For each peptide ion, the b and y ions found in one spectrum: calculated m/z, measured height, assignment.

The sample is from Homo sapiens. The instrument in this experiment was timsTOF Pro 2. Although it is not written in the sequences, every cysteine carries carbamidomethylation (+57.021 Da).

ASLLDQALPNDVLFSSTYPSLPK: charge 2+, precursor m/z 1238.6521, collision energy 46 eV
357.250 606 y(3)
444.282 820 y(4)
541.334 856 y(5)
699.367 624 b(7)
704.398 500 y(6)
805.445 241 y(7)
812.451 508 b(8)
1138.574 196 b(11)
1239.662 999 y(11)
1497.795 839 b(14)

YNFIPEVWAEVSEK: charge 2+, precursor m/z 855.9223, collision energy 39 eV
278.114 723 b(2)
363.187 491 y(3)
425.182 999 b(3)
462.256 226 y(4)
538.266 430 b(4)
591.298 353 y(5)
662.336 364 y(6)
848.415 337 y(7)
947.483 370 y(8)
1173.579 601 y(10)
1286.663 215 y(11)
1433.731 155 y(12)
1435.689 105 b(12)

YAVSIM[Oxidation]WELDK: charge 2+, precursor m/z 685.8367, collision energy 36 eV
235.108 999 b(2)
334.176 558 b(3)
375.224 491 y(3)
421.208 474 b(4)
681.328 251 b(6)
950.465 190 y(7)
1037.497 675 y(8)
1207.603 301 y(10)

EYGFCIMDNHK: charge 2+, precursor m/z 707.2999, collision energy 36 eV
284.172 541 y(2)
293.113 101 b(2)
350.135 816 b(3)
398.215 458 y(3)
497.203 660 b(4)
513.242 806 y(4)
644.282 578 y(5)
757.366 687 y(6)
770.318 101 b(6)
917.397 999 y(7)
1064.465 596 y(8)
1121.487 330 y(9)
1284.550 192 y(10)

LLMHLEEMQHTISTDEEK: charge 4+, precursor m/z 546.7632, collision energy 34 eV
276.155 999 y(2)
495.275 828 b(4)
520.225 560 y(4)
594.281 889 y(10)^2+
621.273 597 y(5)
708.305 634 y(6)
821.389 560 y(7)
845.385 877 y(14)^2+
922.436 512 y(8)
997.485 670 b(8)
1059.495 560 y(9)

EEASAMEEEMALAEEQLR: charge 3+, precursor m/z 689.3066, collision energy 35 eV
416.262 767 y(3)
488.199 504 b(5)
545.304 807 y(4)
619.239 636 b(6)
674.347 192 y(5)
745.384 434 y(6)
858.468 616 y(7)
929.505 999 y(8)